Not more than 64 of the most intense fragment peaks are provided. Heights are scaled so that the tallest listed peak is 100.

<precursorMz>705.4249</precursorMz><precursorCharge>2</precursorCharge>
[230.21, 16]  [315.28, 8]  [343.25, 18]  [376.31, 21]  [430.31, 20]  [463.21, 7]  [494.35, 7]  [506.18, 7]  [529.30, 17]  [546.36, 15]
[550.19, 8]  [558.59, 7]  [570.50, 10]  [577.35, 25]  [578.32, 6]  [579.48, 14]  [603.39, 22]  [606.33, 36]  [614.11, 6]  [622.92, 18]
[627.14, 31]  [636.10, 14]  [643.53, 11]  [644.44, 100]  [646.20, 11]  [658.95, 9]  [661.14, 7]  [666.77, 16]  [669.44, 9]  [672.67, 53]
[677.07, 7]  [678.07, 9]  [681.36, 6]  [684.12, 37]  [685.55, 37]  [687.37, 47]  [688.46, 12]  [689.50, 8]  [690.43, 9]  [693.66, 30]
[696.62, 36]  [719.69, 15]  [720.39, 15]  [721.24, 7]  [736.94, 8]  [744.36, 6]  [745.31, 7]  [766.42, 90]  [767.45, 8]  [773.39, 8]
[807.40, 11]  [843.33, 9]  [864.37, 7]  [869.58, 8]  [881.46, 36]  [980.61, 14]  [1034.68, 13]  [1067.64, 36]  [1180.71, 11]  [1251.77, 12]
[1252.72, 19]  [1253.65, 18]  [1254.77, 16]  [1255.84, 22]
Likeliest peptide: (tmt)-LSVDYGK(ac)K(tmt), very high, 99%
Monoisotopic mass: 1408.8332 Da; Precursor mass error: +1.5 ppm; Matched intensity: 39%; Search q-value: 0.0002; Neutral mass: 1408.835 Da; Stretches of unproven order: none
Annotated peaks: 644.44 b4; 766.42 y4; 1067.64 y7; 881.46 y5; 696.62 p-H2O^2+; 603.39 y3; 376.31 y1; 430.31 b2; 343.25 b1; 529.30 b3; 546.36 y2; 980.61 y6; 1034.68 b7; 807.40 b5; 767.45 y4 isotope; 315.28 a1

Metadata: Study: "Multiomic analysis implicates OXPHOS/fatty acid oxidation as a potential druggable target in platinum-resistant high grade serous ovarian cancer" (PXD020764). Taxonomy: Homo sapiens. Recorded for this sample: material: cells; health: high grade serous ovarian cancer; extract: acetyl-lysine peptide enrichment (acetylome); multiplexed conditions: cell line pairs (platinum-sensitive and resistant), carboplatin 8 h, 24 h or vehicle, plus bridge channel. The enzyme used for digestion was trypsin. The measurements used Orbitrap Fusion as the mass spectrometer and CID for fragmentation. Fragment tolerance: 0.5 m/z.